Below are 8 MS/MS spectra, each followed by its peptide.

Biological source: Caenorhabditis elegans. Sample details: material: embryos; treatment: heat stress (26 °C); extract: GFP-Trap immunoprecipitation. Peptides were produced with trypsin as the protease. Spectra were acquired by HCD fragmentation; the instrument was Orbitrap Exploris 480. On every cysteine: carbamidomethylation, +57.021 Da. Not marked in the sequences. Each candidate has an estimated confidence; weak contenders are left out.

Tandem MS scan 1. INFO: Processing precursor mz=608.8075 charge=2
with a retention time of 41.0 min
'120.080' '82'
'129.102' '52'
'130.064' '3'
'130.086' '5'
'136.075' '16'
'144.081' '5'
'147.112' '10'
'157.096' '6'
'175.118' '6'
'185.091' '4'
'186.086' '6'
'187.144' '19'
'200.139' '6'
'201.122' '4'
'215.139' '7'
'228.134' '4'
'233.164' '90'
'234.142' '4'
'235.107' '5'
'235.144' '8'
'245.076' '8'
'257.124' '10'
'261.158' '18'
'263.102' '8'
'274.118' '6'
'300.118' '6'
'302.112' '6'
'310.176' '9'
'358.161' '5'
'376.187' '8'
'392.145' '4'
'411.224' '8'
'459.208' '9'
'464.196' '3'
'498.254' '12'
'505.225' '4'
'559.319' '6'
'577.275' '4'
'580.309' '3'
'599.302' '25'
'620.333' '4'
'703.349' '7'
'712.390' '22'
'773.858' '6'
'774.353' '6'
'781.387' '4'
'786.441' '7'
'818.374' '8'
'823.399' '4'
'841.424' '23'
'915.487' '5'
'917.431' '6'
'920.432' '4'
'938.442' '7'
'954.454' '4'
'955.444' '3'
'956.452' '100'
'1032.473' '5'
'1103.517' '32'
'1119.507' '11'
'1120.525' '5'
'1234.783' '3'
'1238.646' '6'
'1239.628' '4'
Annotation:
m/z 147.112: y1
m/z 310.176: y2
m/z 411.224: y3
m/z 498.254: y4
m/z 599.302: y5
m/z 712.390: y6
m/z 841.424: y7
m/z 956.452: y8
m/z 1103.517: y9
m/z 261.158: b2
m/z 376.187: b3
m/z 505.225: b4
m/z 129.102: y1-H2O
m/z 130.086: y1-NH3
m/z 938.442: y8-H2O
m/z 233.164: a2
m/z 187.144: internal-LT-CO
m/z 215.139: internal-LT
m/z 235.107: internal-FD-CO
m/z 245.076: internal-DE
m/z 263.102: internal-FD
m/z 358.161: internal-DEL
m/z 392.145: internal-FDE
m/z 459.208: internal-DELT
m/z 120.080: Imm-F
m/z 136.075: Imm-Y
Best hit: LFDELTSTYK
ID confidence: very strong, 99%
Elemental formula: C56H85N11O19; Calculated monoisotopic mass: 1215.6023 Da; Bond coverage: 9 of 9; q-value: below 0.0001

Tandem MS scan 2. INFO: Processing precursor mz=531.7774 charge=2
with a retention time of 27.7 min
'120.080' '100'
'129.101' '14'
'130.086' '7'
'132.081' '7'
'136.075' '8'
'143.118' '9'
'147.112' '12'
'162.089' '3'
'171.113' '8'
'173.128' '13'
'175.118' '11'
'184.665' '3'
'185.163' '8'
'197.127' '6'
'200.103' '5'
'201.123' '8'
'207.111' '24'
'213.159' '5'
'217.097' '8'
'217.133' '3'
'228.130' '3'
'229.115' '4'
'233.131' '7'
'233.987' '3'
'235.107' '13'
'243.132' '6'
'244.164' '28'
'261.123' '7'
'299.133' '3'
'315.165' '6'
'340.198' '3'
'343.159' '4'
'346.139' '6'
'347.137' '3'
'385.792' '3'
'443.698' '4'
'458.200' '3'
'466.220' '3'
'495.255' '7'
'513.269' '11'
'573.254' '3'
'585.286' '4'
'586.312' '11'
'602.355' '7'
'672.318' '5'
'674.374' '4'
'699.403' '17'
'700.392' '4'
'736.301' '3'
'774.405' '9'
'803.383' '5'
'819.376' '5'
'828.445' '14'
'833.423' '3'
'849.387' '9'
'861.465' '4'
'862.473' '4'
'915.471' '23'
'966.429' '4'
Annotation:
m/z 147.112: y1
m/z 244.164: y2
m/z 586.312: y5
m/z 699.403: y6
m/z 828.445: y7
m/z 915.471: y8
m/z 235.107: b2
m/z 819.376: b7
m/z 129.101: y1-H2O
m/z 130.086: y1-NH3
m/z 217.097: b2-H2O
m/z 346.139: b3-H2O
m/z 207.111: a2
m/z 197.127: internal-VP
m/z 243.132: internal-EI
m/z 343.159: internal-ENV
m/z 120.080: Imm-F
Best hit: FSEIENVPK
ID confidence: very strong, 99%
Elemental formula: C48H75N11O16; Calculated monoisotopic mass: 1061.5393 Da; Bond coverage: 6 of 8; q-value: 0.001

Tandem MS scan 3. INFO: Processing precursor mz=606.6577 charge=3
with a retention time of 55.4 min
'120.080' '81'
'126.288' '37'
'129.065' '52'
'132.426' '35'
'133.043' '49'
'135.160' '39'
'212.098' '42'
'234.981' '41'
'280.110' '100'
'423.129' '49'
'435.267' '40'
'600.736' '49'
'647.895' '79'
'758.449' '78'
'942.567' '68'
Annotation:
m/z 758.449: y6
m/z 942.567: y8
m/z 647.895: y12(2+)
m/z 423.129: b3
m/z 133.043: a1
m/z 280.110: a2
m/z 120.080: Imm-F
Best hit: CFDTPAALALIDNIKR
ID confidence: strong, 90%
Elemental formula: C80H132N22O24S; Calculated monoisotopic mass: 1816.9506 Da; Bond coverage: 4 of 15; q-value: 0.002

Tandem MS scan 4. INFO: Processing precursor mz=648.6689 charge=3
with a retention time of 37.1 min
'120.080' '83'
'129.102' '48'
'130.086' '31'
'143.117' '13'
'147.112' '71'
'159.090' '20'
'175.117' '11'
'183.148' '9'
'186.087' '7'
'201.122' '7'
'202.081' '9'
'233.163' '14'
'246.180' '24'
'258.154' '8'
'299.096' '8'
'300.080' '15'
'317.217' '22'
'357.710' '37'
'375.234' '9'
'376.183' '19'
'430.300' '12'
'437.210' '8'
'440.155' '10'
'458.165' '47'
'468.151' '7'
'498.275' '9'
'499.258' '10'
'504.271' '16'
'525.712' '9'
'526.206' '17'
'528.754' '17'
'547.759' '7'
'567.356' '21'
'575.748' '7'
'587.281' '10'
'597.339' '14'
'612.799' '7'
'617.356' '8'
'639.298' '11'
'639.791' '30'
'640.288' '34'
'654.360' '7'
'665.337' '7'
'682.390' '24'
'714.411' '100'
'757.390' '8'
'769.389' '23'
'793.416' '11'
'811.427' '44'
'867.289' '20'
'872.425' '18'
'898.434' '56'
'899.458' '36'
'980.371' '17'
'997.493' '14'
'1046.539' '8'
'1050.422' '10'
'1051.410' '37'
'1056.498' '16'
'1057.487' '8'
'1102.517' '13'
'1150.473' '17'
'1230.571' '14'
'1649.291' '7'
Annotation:
m/z 175.117: y1
m/z 375.234: y3
m/z 504.271: y4
m/z 617.356: y5
m/z 714.411: y6
m/z 357.710: y6(2+)
m/z 1046.539: y9
m/z 498.275: b4
m/z 597.339: b5
m/z 654.360: b6
m/z 769.389: b7
m/z 898.434: b8
m/z 1102.517: b10
m/z 1230.571: b11
m/z 120.080: b2-NH3(2+)
Best hit: RVQNVGDEFGQPIEISR
ID confidence: very strong, 99%
Elemental formula: C83H134N26O28; Calculated monoisotopic mass: 1942.9861 Da; Bond coverage: 11 of 16; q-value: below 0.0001

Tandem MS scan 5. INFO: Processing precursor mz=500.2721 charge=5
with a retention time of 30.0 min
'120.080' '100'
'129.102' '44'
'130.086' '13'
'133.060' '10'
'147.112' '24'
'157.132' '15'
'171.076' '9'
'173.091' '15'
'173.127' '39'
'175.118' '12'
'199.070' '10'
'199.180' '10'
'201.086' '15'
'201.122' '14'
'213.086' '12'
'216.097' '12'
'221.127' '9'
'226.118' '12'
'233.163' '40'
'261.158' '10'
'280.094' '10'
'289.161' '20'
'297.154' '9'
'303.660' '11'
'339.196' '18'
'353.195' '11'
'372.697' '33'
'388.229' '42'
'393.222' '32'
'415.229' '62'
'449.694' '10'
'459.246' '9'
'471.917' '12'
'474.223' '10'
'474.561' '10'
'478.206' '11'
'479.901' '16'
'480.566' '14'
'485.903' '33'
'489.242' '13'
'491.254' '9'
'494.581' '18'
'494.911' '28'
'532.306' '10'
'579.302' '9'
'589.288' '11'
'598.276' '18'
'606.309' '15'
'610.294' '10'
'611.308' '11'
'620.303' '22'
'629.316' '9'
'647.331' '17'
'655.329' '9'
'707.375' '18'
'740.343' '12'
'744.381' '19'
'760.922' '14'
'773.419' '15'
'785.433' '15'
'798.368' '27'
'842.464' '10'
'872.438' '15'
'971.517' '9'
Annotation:
m/z 147.112: y1
m/z 532.306: y4
m/z 647.331: y5
m/z 744.381: y6
m/z 372.697: y6(2+)
m/z 872.438: y8
m/z 971.517: y9
m/z 760.922: y14(2+)
m/z 459.246: b4
m/z 606.309: b5
m/z 303.660: b5(2+)
m/z 353.195: b6(2+)
m/z 489.242: b9(2+)
m/z 707.375: b13(2+)
m/z 471.917: b13(3+)
m/z 129.102: y1-H2O
m/z 130.086: y1-NH3
m/z 629.316: y5-H2O
m/z 157.132: a2
m/z 226.118: internal-GAP
m/z 598.276: internal-PDEQK
m/z 120.080: Imm-F
Best hit: LAHHFVSGQSIVHIVGAPDEQKK
ID confidence: very strong, 99%
Elemental formula: C112H177N33O32; Calculated monoisotopic mass: 2496.3237 Da; Bond coverage: 11 of 22; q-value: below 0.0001

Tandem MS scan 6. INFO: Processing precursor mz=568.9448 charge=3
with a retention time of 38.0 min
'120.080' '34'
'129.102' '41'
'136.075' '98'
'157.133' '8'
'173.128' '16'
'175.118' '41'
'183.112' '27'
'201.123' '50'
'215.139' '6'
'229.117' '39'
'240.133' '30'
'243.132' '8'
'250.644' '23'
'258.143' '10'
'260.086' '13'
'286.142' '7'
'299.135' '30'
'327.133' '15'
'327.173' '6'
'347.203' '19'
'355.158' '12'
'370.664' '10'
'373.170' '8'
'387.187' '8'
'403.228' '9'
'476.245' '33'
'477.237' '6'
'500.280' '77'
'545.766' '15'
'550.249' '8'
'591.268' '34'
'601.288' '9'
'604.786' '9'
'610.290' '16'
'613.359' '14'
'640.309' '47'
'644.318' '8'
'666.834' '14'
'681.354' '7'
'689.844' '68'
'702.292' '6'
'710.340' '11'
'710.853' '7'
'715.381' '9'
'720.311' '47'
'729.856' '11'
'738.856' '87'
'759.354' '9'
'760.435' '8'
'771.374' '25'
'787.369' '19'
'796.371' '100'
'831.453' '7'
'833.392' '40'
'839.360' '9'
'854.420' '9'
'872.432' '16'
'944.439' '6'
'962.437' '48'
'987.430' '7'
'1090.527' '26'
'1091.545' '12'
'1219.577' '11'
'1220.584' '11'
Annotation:
m/z 175.118: y1
m/z 347.203: y3
m/z 476.245: y4
m/z 591.268: y5
m/z 720.311: y6
m/z 833.392: y7
m/z 962.437: y8
m/z 1090.527: y9
m/z 545.766: y9(2+)
m/z 1219.577: y10
m/z 610.290: y10(2+)
m/z 666.834: y11(2+)
m/z 710.340: y12(2+)
m/z 738.856: y13(2+)
m/z 796.371: y14(2+)
m/z 229.117: b2
m/z 286.142: b3
m/z 373.170: b4
m/z 872.432: b8
m/z 702.292: y6-H2O
m/z 944.439: y8-H2O
m/z 601.288: y10-H2O(2+)
m/z 729.856: y13-H2O(2+)
m/z 787.369: y14-H2O(2+)
m/z 355.158: b4-H2O
m/z 854.420: b8-H2O
m/z 201.123: a2
m/z 258.143: a3
m/z 215.139: internal-LE-CO
m/z 243.132: internal-LE
m/z 260.086: internal-DGS
m/z 387.187: internal-EKE
m/z 1220.584: y10+i
Best hit: LDGSLEKEIEDETAR
ID confidence: strong, 90%
Elemental formula: C70H117N19O30; Calculated monoisotopic mass: 1703.8214 Da; Bond coverage: 13 of 14; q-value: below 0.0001

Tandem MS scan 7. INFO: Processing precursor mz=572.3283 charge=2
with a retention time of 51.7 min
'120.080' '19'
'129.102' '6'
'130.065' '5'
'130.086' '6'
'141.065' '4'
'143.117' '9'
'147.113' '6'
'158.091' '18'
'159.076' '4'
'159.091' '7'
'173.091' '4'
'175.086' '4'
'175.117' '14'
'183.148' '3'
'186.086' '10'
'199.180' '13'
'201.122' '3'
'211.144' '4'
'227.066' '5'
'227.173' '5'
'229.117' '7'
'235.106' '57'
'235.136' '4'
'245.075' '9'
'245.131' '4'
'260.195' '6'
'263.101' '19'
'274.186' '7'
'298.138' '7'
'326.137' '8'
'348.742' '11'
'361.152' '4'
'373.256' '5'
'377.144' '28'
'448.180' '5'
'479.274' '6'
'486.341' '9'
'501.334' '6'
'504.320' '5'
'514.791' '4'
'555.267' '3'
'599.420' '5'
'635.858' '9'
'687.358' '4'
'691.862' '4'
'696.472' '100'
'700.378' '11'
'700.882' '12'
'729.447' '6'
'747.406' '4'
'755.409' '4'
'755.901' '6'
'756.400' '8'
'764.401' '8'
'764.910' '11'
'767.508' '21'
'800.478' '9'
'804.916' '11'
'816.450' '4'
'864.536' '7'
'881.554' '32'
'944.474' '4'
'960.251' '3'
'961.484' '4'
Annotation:
m/z 175.117: y1
m/z 274.186: y2
m/z 373.256: y3
m/z 486.341: y4
m/z 599.420: y5
m/z 696.472: y6
m/z 348.742: y6(2+)
m/z 767.508: y7
m/z 881.554: y8
m/z 263.101: b2
m/z 377.144: b3
m/z 448.180: b4
m/z 158.091: y1-NH3
m/z 235.106: a2
m/z 183.148: internal-PL-CO
m/z 186.086: internal-NA
m/z 199.180: internal-LL-CO
m/z 211.144: internal-PL
m/z 227.173: internal-LL
m/z 120.080: Imm-F
Best hit: DFNAPLLVVR
ID confidence: very strong, 99%
Elemental formula: C53H86N14O14; Calculated monoisotopic mass: 1142.6448 Da; Bond coverage: 8 of 9; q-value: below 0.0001

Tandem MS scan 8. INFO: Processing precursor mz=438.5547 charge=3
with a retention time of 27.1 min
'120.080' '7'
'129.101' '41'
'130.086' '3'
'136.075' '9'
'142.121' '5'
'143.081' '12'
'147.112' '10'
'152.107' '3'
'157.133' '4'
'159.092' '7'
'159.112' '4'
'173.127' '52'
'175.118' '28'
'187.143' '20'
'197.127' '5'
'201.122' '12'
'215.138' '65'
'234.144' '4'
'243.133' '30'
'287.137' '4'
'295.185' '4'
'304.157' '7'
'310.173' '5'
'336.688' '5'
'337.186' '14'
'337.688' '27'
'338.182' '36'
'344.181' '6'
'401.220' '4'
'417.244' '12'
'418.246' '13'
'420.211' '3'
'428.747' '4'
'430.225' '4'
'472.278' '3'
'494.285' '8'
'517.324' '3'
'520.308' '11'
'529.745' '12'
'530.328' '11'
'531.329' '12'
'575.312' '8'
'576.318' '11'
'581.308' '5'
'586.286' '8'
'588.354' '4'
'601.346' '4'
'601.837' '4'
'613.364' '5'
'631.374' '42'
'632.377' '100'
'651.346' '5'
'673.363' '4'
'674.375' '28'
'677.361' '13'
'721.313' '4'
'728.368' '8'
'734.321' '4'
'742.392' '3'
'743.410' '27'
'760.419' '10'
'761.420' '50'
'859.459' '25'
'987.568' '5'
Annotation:
m/z 175.118: y1
m/z 338.182: y2
m/z 581.308: y4
m/z 728.368: y5
m/z 529.745: y8(2+)
m/z 143.081: b2
m/z 586.286: b6
m/z 420.211: y6-NH3(2+)
m/z 120.080: Imm-F
m/z 136.075: Imm-Y
Best hit: AALSDQFKDYR
ID confidence: strong, 90%
Elemental formula: C58H88N16O19; Calculated monoisotopic mass: 1312.6412 Da; Bond coverage: 6 of 10; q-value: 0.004